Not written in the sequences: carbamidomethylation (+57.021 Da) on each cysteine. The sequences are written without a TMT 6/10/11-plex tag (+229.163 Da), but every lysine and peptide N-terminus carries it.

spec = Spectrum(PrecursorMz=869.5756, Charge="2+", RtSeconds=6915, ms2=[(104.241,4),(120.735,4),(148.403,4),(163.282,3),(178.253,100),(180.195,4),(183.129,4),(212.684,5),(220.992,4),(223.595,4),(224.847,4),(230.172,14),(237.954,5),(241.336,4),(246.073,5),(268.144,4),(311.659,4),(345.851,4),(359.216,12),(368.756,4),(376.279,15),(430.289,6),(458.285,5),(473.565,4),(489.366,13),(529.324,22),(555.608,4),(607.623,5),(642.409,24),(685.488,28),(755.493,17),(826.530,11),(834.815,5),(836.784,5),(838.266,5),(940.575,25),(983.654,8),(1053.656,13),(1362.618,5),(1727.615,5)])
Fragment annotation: y1 (376.28); y2 (489.37); y4 (685.49); y7 (983.65); b1 (359.22); b2 (458.29); b3 (529.32); b4 (642.41); b5 (755.49); b6 (826.53); b7 (940.58); b8 (1053.66); a2 (430.29); tag ion (230.17)
Peptide matches:
  EVALIANIPVIK 0.99
Mods: only the fixed ones
Formula: C76[13C]8H146N16[15N]2O20
Calculated monoisotopic mass: 1737.1170 Da
Precursor mass error: +11.3 ppm
Species: Desulfitobacterium hafniense

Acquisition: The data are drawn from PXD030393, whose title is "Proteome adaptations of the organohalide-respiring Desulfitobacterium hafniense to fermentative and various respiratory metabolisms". organism=Desulfitobacterium hafniense DCB-2. Recorded for this sample: strain: DCB-2; material: cells; extract: OFF-Gel peptide fraction; fraction: 05. The digestion used trypsin. The fragmentation method was HCD, and the measurements were made on Orbitrap Fusion Lumos.